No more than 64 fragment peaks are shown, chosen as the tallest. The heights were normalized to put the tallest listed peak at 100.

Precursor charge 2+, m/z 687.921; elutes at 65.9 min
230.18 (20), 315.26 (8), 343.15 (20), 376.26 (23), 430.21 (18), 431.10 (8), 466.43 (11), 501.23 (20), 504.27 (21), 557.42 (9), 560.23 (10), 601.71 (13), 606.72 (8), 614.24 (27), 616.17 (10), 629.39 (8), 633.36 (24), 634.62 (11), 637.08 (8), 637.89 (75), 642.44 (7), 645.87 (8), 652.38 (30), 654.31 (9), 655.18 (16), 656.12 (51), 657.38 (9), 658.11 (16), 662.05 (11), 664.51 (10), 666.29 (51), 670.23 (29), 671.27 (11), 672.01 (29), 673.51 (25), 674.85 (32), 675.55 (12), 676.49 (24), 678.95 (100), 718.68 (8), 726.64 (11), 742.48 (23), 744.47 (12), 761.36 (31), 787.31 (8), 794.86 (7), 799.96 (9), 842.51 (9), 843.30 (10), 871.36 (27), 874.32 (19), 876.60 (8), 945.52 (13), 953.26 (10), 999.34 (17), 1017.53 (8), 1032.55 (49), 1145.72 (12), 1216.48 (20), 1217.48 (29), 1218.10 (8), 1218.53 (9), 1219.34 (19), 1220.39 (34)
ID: (+229.16)-LSALQEQK(+229.16) [almost certain, 99%]
Elemental formula: C55[13C]8H109N13[15N]2O18
Calculated mass: 1373.8284 Da
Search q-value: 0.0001
Taxon: Mus musculus
Order not fixed by the main ion series: none
Identified fragments: 678.95 precursor-H2O²⁺, 1032.55 y(7), 761.36 y(4), 871.36 b(6), 614.24 b(4), 633.36 y(3), 376.26 y(1), 742.48 b(5), 504.27 y(2), 343.15 b(1), 501.23 b(3), 874.32 y(5), 430.21 b(2), 945.52 y(6), 315.26 a(1)

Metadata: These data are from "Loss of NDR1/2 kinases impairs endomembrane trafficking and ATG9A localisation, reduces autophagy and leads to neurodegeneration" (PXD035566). The biological material was derived from Mus musculus. Experimental condition: strain: C57BL/6J background; material: hippocampus; time: postnatal day 20; extract: total proteome (phospho-enrichment flow-through), high-pH reversed-phase fraction; tmt mix: 5 control and 5 Ndr1/2 double knockout hippocampi; fraction: high-pH fraction 4. Peptides were produced with trypsin as the protease. Precursors were fragmented using CID; instrument: Orbitrap Eclipse. Fragments were measured at unit resolution, so match them within 0.5 m/z.